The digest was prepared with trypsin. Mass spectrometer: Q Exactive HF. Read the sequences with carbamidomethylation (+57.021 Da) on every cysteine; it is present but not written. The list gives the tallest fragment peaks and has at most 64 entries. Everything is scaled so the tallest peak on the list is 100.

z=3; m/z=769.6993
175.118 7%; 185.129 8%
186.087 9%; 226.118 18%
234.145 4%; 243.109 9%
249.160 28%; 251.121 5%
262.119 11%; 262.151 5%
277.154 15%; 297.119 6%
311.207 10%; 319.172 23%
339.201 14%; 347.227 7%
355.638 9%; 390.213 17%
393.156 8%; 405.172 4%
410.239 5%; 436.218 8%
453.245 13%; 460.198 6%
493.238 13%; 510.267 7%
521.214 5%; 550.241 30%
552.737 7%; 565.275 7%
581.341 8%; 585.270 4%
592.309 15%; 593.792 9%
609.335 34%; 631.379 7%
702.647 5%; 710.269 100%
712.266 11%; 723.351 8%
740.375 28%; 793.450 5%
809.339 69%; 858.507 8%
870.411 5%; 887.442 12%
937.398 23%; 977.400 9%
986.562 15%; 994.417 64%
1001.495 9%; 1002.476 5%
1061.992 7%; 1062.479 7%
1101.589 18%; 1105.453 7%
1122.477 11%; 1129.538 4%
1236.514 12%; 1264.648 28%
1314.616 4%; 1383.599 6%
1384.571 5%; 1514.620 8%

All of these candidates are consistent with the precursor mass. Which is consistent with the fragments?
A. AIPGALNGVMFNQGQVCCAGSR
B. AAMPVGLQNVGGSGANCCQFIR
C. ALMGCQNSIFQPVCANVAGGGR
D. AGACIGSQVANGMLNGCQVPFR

Pick A, AIPGALNGVMFNQGQVCCAGSR.

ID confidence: secure
Peak labels:
| m/z | ion |
|---|---|
| 710.269 | y6 |
| 809.339 | y7 |
| 994.417 | y9 |
| 550.241 | y5 |
| 319.172 | y3 |
| 937.398 | y8 |
| 226.118 | internal PGA |
| 390.213 | y4 |
| 339.201 | b4 |
| 453.245 | internal PGALN |
| 1236.514 | y11 |
| 1122.477 | y10 |
| 262.119 | internal FN |
| 311.207 | a4 |
| 977.400 | y9-NH3 |
| 186.087 | internal QG |
| 243.109 | internal NQ |
| 355.638 | y6^2 |
| 393.156 | internal MFN |
| 185.129 | b2 |
| 1514.620 | y13 |
| 175.118 | y1 |
| 1105.453 | y10-NH3 |
| 1061.992 | y20^2 |
| 552.737 | y10-H2O^2 |
| 510.267 | internal PGALNG |
| 1383.599 | y12 |
| 460.198 | y8-H2O^2 |
| 262.151 | y2 |
| 793.450 | b9 |
| 410.239 | b5 |
| 521.214 | internal MFNQ |
| 405.172 | y7^2 |